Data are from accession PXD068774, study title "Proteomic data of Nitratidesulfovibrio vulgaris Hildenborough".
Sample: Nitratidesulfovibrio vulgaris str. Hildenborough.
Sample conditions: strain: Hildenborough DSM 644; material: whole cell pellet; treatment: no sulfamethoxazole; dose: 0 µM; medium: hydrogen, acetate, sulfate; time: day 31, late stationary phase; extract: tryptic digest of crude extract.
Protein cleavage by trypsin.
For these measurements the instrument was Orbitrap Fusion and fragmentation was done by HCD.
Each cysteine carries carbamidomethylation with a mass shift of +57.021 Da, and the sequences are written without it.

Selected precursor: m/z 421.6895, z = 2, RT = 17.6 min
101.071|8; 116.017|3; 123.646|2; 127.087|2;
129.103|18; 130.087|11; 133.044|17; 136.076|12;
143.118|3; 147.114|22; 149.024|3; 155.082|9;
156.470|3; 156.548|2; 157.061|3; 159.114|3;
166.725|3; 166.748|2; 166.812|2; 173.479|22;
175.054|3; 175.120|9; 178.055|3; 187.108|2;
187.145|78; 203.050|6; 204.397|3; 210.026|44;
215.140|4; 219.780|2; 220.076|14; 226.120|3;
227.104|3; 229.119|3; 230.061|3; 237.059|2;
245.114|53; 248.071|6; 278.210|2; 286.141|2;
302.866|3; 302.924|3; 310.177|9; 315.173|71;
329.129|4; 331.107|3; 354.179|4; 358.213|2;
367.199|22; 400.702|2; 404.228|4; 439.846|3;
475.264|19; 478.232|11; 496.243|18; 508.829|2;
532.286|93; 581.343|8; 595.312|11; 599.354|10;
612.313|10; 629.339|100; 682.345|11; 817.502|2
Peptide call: CSVEGYK (confidence 0.99)
Matched intensity: 23%; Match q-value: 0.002; Protein: Methyl-accepting chemotaxis protein (DVU_0935, Q72DJ4); Residues: 423-429; Protein's organism: Nitratidesulfovibrio vulgaris; Termini: one end was not made by the enzyme; Order not shown by the fragments: none
Explained peaks:
y1	147.114
y3	367.199
y1-H2O	129.103
y4	496.243
a1	133.044
a2	220.076
Imm-Y	136.076
y5	595.312
y4-H2O	478.232
y1-NH3	130.087
y6	682.345
y2	310.177
b2	248.071
b3-H2O	329.129
b2-H2O	230.061
internal-VEG	286.141